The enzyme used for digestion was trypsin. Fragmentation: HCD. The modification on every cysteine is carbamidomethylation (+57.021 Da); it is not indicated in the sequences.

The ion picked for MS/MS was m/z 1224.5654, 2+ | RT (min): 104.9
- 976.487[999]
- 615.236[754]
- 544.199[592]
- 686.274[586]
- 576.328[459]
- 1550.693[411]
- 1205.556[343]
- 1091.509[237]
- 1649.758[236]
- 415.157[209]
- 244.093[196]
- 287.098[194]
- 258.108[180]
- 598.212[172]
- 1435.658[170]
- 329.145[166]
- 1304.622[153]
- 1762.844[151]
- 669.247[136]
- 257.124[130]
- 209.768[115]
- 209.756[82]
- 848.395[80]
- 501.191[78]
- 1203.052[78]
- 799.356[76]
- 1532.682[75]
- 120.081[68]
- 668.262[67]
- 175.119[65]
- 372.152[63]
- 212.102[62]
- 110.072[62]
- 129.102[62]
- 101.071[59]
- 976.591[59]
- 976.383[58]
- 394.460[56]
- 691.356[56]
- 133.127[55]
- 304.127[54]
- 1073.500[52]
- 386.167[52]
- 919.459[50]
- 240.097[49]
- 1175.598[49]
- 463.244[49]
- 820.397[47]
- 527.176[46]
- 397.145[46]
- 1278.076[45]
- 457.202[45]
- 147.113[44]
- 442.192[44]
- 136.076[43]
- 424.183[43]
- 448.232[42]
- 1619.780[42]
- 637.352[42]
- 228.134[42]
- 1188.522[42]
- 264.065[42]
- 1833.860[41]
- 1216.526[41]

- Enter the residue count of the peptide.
  Peptide length = 21 residues.

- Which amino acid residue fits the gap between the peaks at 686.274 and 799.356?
  With a residue mass of 113.084, leucine or isoleucine (L/I) matches the gap of 113.082.

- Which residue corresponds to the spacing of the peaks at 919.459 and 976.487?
  The separation is 57.028, consistent with glycine (G) at residue mass 57.021.

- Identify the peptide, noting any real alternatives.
  1) [Carbamyl]-DQQEAALVDMVNDGVEDLRCK [99%]

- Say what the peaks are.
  [(147.113, "y1+ +K"), (463.244, "y3+ +RC"), (576.328, "y4+ +L"), (691.356, "y5+ +D"), (820.397, "y6+ +E"), (919.459, "y7+ +V"), (976.487, "y8+ +G"), (1091.509, "y9+ +D"), (1205.556, "y10+ +N"), (1304.622, "y11+ +V"), (1435.658, "y12+ +M"), (1550.693, "y13+ +D"), (1649.758, "y14+ +V"), (1762.844, "y15+ +L"), (287.098, "b2+ +[Carbamyl]-DQ"), (415.157, "b3+ +Q"), (544.199, "b4+ +E"), (615.236, "b5+ +A"), (686.274, "b6+ +A"), (799.356, "b7+ +L"), (129.102, "y1-H2O+"), (1073.500, "y9-H2O+"), (1188.522, "y10-NH3+"), (1532.682, "y13-H2O+"), (397.145, "b3-H2O+"), (527.176, "b4-NH3+"), (598.212, "b5-NH3+"), (668.262, "b6-H2O+"), (669.247, "b6-NH3+"), (240.097, "internal QE-H2O"), (257.124, "internal QQ"), (258.108, "internal QE"), (329.145, "internal QEA"), (386.167, "internal QQE"), (457.202, "internal QQEA"), (101.071, "imm. Q")]

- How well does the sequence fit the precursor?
  theoretical_mz=1224.5601; error=+4.3 ppm.

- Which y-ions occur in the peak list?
  y1, y3, y4, y5, y6, y7, y8, y9, y10, y11, y12, y13, y14 and y15.